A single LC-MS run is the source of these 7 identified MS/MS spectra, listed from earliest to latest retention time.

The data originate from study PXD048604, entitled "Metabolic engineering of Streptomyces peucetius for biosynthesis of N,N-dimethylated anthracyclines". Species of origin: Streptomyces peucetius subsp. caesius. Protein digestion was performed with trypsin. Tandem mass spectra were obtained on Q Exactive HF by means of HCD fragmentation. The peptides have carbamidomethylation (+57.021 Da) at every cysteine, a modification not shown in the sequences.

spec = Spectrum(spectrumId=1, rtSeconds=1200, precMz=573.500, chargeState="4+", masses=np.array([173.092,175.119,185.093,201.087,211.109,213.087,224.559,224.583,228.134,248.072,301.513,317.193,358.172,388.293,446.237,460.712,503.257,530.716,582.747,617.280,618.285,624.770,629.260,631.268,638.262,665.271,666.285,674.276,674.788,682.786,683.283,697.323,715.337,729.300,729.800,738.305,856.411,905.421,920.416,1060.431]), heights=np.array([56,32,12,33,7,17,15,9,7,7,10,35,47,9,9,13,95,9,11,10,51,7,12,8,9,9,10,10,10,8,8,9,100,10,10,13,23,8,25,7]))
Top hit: AESCGGHFREESQTPDGEAAR (fairly high)
Neutral mass: 2289.971 Da | Residues the ladder does not order: A1-E2, S3-S12
What each peak is: 173.09: a2, 175.12: y1, 185.09: internal PD-CO, 201.09: b2, 213.09: internal PD, 248.07: internal SC, 317.19: y3, 358.17: y7++, 446.24: y4, 503.26: y5, 618.29: y6, 665.27: b12-H2O++, 674.28: b12++, 697.32: y7-H2O, 715.34: y7, 729.30: b13-H2O++, 729.80: b13-H2O++ iso1, 738.31: b13++

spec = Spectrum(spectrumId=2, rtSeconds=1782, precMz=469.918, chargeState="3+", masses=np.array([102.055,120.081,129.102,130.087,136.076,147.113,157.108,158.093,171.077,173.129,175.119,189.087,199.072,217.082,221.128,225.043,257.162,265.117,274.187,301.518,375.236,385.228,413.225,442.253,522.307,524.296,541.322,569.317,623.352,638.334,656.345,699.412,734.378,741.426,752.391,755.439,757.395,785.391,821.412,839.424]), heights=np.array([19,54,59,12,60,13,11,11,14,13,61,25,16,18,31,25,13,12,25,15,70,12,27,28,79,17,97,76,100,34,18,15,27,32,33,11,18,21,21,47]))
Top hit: RQGAGVSETFTVR (high)
Neutral mass: 1406.732 Da | Residues the ladder does not order: R1-A4, G5-V6
What each peak is: 102.06: imm E, 120.08: imm F, 157.11: y1-H2O, 158.09: y1-NH3, 175.12: y1, 189.09: internal SE-CO, 199.07: internal SE-H2O, 217.08: internal SE, 257.16: y2-NH3, 274.19: y2, 375.24: y3, 385.23: a4, 413.23: b4, 522.31: y4, 541.32: a6, 569.32: b6, 623.35: y5, 638.33: b7-H2O, 656.35: b7, 734.38: y6-H2O, 752.39: y6, 757.40: a8, 785.39: b8, 821.41: y7-H2O, 839.42: y7

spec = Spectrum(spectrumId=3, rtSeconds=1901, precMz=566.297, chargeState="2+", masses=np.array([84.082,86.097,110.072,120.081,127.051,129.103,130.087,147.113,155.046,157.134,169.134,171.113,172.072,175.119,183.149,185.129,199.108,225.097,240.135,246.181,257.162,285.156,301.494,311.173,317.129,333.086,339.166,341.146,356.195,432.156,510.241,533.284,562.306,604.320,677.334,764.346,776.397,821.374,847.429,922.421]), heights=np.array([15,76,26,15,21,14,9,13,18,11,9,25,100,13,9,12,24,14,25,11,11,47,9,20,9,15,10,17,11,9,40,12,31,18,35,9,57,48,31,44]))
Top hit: GNLAVDGCVVK (high)
Neutral mass: 1130.579 Da | Residues the ladder does not order: G1-N2, G7-V9
What each peak is: 84.08: imm K-NH3, 86.10: imm L/I, 129.10: y1-H2O, 130.09: y1-NH3, 147.11: y1, 155.05: b2-NH3, 157.13: internal LA-CO, 171.11: internal AV, 172.07: b2, 185.13: internal LA, 246.18: y2, 257.16: a3, 285.16: b3, 317.13: internal GCV, 333.09: internal DGC, 339.17: y6++, 356.20: b4, 432.16: internal VDGC, 562.31: y5, 677.33: y6, 776.40: y7, 847.43: y8
Likely also present: IPTGCAFNPR (2+, m/z 566.78): 175.12: y1, 533.28: y4, 604.32: y5, 764.35: y6, 821.37: y7, 922.42: y8

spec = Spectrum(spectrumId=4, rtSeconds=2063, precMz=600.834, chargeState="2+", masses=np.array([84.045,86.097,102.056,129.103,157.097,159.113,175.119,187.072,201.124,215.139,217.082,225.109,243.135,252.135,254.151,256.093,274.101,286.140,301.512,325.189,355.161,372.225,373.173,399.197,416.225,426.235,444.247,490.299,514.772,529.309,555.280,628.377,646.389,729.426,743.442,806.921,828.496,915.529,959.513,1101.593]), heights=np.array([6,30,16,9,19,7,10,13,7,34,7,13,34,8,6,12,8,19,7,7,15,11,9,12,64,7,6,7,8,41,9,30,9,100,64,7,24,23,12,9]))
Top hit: VGESVTVLPSGR (high)
Neutral mass: 1199.653 Da | Residues the ladder does not order: P9-G11
What each peak is: 84.05: imm E-H2O, 86.10: imm L/I, 102.06: imm E, 129.10: a2, 157.10: b2, 175.12: y1, 187.07: internal GE, 201.12: internal VT, 217.08: internal ES, 256.09: internal GES-H2O, 274.10: internal GES, 286.14: b3, 355.16: b4-H2O, 373.17: b4, 399.20: y4-NH3, 416.23: y4, 529.31: y5, 555.28: b6-H2O, 628.38: y6, 729.43: y7, 828.50: y8, 915.53: y9, 1101.59: y11
Likely also present: LETDPGVLTTR (2+, m/z 601.33): 243.14: b2, 490.30: y4, 646.39: y6, 743.44: y7, 959.51: y9

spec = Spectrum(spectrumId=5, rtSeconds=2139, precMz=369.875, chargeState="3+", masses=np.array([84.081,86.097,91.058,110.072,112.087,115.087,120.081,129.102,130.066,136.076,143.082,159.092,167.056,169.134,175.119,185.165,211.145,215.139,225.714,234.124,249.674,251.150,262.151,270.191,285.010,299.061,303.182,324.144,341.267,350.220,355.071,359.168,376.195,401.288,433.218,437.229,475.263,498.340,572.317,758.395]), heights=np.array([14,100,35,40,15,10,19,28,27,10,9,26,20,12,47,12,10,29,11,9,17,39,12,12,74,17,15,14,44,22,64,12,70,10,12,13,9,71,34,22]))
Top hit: VLHWPVNSR (high)
Neutral mass: 1106.603 Da | Residues the ladder does not order: V1-H3
What each peak is: 86.10: imm L/I, 110.07: imm H, 112.09: imm R-NH3, 159.09: imm W, 175.12: y1, 185.17: a2, 262.15: y2, 350.22: b3, 359.17: y3-NH3, 376.20: y3, 437.23: internal LHW, 475.26: y4, 572.32: y5, 758.40: y6

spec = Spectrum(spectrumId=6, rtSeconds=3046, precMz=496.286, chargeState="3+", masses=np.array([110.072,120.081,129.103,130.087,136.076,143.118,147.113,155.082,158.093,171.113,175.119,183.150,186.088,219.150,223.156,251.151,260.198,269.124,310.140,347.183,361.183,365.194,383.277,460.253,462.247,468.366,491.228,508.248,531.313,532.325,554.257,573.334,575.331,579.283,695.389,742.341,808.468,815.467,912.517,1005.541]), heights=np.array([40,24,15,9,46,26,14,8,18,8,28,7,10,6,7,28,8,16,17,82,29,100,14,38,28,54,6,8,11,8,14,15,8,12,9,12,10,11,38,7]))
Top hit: HLNPLPGNLGDVLK (high)
Neutral mass: 1485.836 Da | Residues the ladder does not order: H1-L2, G7-L9, G10-V12
What each peak is: 110.07: imm H, 129.10: y1-H2O, 130.09: y1-NH3, 143.12: internal LG-CO, 147.11: y1, 155.08: internal PG, 171.11: internal LG, 223.16: a2, 251.15: b2, 260.20: y2, 269.12: internal PGN, 347.18: b3-H2O, 365.19: b3, 462.25: b4, 531.31: y5, 554.26: internal PGNLGD, 575.33: b5, 815.47: y8, 912.52: y9

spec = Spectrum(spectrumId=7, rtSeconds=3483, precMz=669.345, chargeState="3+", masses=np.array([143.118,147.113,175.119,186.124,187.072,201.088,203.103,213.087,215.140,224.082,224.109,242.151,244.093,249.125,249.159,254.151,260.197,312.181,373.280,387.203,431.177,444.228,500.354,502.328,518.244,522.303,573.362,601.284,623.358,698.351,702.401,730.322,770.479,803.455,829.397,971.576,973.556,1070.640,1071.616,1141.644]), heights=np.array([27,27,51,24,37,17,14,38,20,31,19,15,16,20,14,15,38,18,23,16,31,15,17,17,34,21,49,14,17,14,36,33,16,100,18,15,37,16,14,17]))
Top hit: EFKMPDVGEGLTEAEILK (fairly high)
Neutral mass: 2005.013 Da | Residues the ladder does not order: E1-E9, G10-L11
What each peak is: 147.11: y1, 187.07: internal GE, 201.09: internal EA, 213.09: internal PD, 215.14: internal LT, 244.09: internal GEG, 249.13: a2, 260.20: y2, 373.28: y3, 387.20: b3-H2O, 431.18: internal TEAE, 502.33: y4, 518.24: b4-H2O, 573.36: y5, 702.40: y6, 730.32: b6-H2O, 803.46: y7, 829.40: b7-H2O, 973.56: y9